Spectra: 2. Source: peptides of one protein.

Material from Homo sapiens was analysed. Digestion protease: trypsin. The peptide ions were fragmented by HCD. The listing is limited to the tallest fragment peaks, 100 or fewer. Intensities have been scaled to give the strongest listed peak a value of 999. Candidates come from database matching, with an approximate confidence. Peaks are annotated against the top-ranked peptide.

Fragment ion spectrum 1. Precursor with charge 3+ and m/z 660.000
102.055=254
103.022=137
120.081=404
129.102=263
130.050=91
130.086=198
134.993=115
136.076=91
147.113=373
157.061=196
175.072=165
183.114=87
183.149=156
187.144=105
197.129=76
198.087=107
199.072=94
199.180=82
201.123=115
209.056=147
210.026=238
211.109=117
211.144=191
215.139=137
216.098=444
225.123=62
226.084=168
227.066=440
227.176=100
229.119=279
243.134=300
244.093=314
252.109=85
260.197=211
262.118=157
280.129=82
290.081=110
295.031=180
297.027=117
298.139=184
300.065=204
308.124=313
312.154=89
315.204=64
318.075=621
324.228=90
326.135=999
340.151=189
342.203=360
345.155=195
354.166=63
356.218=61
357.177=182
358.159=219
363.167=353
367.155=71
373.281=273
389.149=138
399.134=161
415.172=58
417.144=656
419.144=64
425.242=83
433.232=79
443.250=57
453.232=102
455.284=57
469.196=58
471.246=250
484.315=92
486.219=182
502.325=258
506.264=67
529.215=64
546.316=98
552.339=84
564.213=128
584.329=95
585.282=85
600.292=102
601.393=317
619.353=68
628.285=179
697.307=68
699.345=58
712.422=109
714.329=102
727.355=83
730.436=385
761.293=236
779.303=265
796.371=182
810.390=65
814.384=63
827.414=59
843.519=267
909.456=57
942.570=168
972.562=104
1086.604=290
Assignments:
* 417.144 = b3
* 318.075 = b2
* 120.081 = immonium F
* 730.436 = y6
* 147.113 = y1
* 342.203 = internal LEV
* 363.167 = internal FNT
* 601.393 = y5
* 1086.604 = y9
* 373.281 = y3
* 843.519 = y7
* 779.303 = b6
* 129.102 = y1-18
* 502.325 = y4
* 102.055 = immonium E
* 471.246 = internal ELEV
* 761.293 = b6-18
* 358.159 = internal EVE
* 260.197 = y2
* 300.065 = b2-18
* 130.086 = y1-17
* 345.155 = internal FNT-18
* 340.151 = internal EVE-18
* 357.177 = internal LNE
* 486.219 = internal NELE
* 399.134 = b3-18
* 389.149 = a3
* 564.213 = b4
* 290.081 = a2
* 712.422 = y6-18
* 187.144 = y3^2+
* 972.562 = y8
* 484.315 = y4-18
* 130.050 = a1
* 356.218 = internal ELL
* 455.284 = internal VELL
Sequence: [Acetyl]-DC[Carbamidomethyl]VFNTLNELEVELLK
Confidence: secure, 99%

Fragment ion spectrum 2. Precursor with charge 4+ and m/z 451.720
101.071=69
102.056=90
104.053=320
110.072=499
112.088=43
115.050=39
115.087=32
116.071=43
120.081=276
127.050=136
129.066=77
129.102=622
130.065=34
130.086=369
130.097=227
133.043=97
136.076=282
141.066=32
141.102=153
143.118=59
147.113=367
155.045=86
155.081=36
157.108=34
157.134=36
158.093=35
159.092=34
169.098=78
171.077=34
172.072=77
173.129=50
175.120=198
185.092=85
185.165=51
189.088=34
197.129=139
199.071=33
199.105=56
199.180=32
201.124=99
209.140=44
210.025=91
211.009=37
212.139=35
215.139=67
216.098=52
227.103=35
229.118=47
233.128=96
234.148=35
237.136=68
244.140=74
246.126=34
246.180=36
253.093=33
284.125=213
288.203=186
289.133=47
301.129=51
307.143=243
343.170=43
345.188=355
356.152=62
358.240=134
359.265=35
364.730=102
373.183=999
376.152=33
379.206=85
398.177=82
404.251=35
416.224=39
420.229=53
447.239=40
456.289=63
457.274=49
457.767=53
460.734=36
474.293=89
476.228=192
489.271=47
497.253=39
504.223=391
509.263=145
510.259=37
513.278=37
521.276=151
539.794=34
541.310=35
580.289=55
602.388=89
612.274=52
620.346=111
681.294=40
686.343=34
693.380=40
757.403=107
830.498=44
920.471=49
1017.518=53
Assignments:
* 373.183 = b3
* 129.102 = y1-18
* 110.072 = immonium H
* 504.223 = b4
* 130.086 = y1-17
* 147.113 = y1
* 345.188 = a3
* 104.053 = immonium M
* 136.076 = immonium Y
* 307.143 = y2
* 284.125 = internal PAD
* 476.228 = a4
* 141.102 = internal PA-28
* 521.276 = y4
* 509.263 = y8^2+
* 197.129 = internal TI-18
* 620.346 = y5
* 757.403 = y6
* 201.124 = internal VT
* 133.043 = immonium C(cam)
* 102.056 = immonium E
* 379.206 = y6^2+
* 169.098 = internal PA
* 244.140 = b2
* 237.136 = internal HV
* 215.139 = internal TI
* 356.152 = b3-17
* 1017.518 = y8
* 420.229 = y3
* 301.129 = internal YH
* 173.129 = internal VT-28
* 920.471 = y7
* 289.133 = y2-18
* 209.140 = internal HV-28
* 112.088 = immonium R-17
* 497.253 = internal PYHV
* 460.734 = y7^2+
* 376.152 = internal DPY
Sequence: RSEMPADPYHVTIC[Carbamidomethyl]K
Confidence: secure, 99%

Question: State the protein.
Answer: Protein FAM209B (FAM209B, Q5JX69).

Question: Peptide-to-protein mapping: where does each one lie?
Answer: DCVFNTLNELEVELLK (110-125), RSEMPADPYHVTICK (149-163).

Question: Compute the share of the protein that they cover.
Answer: Coverage by residue: 31 of 171 (18%).